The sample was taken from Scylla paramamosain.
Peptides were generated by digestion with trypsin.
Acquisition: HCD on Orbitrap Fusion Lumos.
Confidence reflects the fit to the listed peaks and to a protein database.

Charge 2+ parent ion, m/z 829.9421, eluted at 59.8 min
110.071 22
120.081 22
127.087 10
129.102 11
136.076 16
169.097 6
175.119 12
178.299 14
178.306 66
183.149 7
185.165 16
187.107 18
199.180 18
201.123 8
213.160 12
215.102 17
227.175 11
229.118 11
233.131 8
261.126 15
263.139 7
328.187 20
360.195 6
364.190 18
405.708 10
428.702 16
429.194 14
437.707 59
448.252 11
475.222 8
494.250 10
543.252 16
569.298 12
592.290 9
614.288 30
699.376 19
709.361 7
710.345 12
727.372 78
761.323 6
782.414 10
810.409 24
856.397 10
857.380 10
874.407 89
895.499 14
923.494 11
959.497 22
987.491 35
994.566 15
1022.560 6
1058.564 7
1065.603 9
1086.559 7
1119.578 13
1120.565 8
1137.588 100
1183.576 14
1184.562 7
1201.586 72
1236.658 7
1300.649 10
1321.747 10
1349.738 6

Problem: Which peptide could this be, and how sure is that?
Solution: {"QREEALM[+15.9949]LVDVLLN": "confident, 99%"}

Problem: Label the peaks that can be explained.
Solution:
  1137.588 b10-CH4SO
  874.407 b7
  727.372 b6
  1201.586 b10
  437.707 b7++
  987.491 b8
  614.288 b5
  810.409 b7-CH4SO
  959.497 a8
  328.187 int. LVD
  699.376 a6
  199.180 int. LL-CO
  187.107 int. VD-CO
  215.102 int. VD
  428.702 b7-H2O++
  543.252 b4
  185.165 int. LV-CO
  261.126 int. LM[+15.9949]
  429.194 b7-NH3++
  1183.576 b10-H2O
  213.160 int. LV
  710.345 b6-NH3
  229.118 y2-NH3
  923.494 b8-CH4SO
  227.175 int. LL
  1300.649 b11
  494.250 b8++
  857.380 b7-NH3
  856.397 b7-H2O
  592.290 b10-H2O++
  475.222 int. M[+15.9949]LVD
  233.131 int. LM[+15.9949]-CO
  709.361 b6-H2O
  1184.562 b10-NH3
  1086.559 b9
  1236.658 b11-CH4SO
  1058.564 a9
  1349.738 b12-CH4SO
  1022.560 b9-CH4SO
  360.195 int. M[+15.9949]LV

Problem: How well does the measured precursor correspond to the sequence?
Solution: By calculation the m/z is 829.9427, which means an error of -0.8 ppm.

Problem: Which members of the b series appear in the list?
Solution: b4, b5, b6, b7, b8, b9, b10 and b11.